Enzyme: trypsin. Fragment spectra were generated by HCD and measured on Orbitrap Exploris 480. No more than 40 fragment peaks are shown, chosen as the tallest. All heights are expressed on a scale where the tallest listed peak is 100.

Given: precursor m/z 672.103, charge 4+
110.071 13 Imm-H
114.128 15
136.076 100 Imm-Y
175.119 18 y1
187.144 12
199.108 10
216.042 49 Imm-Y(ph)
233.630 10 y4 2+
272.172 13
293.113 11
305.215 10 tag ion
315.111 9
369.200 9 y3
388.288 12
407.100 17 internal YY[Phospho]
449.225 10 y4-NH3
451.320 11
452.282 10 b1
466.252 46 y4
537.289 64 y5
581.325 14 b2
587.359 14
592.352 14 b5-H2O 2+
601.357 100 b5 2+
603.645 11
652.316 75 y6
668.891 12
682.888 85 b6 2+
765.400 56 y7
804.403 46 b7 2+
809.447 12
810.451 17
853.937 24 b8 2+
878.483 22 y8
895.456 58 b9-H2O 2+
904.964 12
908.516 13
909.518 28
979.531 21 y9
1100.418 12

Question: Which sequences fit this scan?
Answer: [TMTpro]-FETSK[TMTpro]YY[Phospho]VTIIDAPGHR
Estimated confidence: good, 95%
Also possible: none in contention